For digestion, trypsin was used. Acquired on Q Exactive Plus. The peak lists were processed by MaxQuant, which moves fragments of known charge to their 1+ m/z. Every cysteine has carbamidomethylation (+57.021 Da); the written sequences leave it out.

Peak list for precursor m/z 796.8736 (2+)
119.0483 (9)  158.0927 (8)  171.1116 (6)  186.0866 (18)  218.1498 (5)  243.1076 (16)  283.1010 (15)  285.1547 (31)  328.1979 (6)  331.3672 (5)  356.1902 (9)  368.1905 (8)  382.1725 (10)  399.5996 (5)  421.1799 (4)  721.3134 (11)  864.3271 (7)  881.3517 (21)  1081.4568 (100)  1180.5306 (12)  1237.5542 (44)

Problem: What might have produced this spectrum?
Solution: IGNAGVSICCLDDAK
How sure: 0.99

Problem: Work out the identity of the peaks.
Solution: 158.0927 [int(NA-CO)], 171.1116 [b2], 186.0866 [int(NA)], 218.1498 [y2], 243.1076 [int(GNA)], 285.1547 [b3], 328.1979 [a4], 356.1902 [b4], 721.3134 [y6], 864.3271 [y7-NH3], 881.3517 [y7], 1081.4568 [y9], 1180.5306 [y10], 1237.5542 [y11]